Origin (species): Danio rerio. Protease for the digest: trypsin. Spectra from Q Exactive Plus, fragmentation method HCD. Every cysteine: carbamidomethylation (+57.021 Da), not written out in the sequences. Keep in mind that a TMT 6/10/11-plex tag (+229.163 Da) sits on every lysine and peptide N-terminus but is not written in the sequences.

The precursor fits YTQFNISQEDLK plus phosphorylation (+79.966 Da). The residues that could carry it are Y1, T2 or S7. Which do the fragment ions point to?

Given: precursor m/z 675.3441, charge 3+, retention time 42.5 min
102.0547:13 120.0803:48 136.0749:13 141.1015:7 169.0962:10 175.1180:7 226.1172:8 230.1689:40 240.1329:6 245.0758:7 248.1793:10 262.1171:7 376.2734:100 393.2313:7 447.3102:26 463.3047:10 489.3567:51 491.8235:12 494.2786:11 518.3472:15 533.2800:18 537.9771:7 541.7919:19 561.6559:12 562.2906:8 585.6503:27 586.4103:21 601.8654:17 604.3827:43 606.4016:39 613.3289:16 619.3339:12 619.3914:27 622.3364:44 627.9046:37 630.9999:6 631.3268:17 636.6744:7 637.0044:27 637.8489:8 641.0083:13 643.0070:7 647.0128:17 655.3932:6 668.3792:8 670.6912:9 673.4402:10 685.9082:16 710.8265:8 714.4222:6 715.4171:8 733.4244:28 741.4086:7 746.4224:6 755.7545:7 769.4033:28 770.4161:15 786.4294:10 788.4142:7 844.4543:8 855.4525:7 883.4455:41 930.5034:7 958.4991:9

The ions b3 at 622.3364, b4 at 769.4033 and b5 at 883.4455 fit S7 and not T2. The modification must be on S7, not on Y1, to fit b3 at 622.3364, b4 at 769.4033 and b5 at 883.4455. site: S7 | peptide: YTQFNIS(+79.97)QEDLK.

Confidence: 99%
What each peak is:
- y1, 376.27
- y2, 489.36
- imm. F, 120.08
- b3, 622.34
- y3, 604.38
- b5, 883.45
- tag ion, 230.17
- y4, 733.42
- b4, 769.40
- imm. Y, 136.07
- imm. E, 102.05
- b2, 494.28
- y4-H2O, 715.42
- y5-NH3, 844.45
- b1, 393.23
- FN internal, 262.12
- ED internal, 245.08
- a4, 741.41
- y6-H3PO4, 930.50
- a5, 855.45